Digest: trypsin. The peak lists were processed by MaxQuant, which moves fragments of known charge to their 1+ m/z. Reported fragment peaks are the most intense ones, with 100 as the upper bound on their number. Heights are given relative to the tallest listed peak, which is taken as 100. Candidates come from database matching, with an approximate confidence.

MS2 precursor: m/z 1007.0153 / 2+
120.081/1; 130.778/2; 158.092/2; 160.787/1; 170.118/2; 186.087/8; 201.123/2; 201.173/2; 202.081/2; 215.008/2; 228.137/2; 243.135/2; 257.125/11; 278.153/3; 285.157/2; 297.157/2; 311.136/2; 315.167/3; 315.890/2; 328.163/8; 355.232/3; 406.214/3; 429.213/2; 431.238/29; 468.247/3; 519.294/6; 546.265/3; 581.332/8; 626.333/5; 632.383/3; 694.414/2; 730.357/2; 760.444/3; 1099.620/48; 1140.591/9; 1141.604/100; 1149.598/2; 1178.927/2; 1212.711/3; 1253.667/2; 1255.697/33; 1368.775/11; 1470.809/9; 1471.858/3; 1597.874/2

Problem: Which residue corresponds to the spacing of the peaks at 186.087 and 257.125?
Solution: Difference 71.038, in line with alanine (A) (residue mass 71.037).

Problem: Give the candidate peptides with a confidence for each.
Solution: NAAAMNNNLPEIQLLQMK, 0.99

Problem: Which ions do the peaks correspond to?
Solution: 278.15 (y_2+), 406.21 (y_3+), 519.29 (y_4+), 632.38 (y_5+), 760.44 (y_6+), 1099.62 (y_9+), 1212.71 (y_10+), 186.09 (b_2+), 257.13 (b_3+), 328.16 (b_4+), 311.14 (b_4-NH3+), 158.09 (a_2+), 355.23 (IQL internal), 468.25 (PEIQ internal), 581.33 (PEIQL internal), 694.41 (PEIQLL internal)

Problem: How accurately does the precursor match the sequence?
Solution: Computed m/z 1007.0164, giving -1.1 ppm error.

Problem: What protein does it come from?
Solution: Mitochondrial inner membrane protein OXA1L (LOC113503518, A0A7E5WLX1, Trichoplusia ni), residues 146 to 163.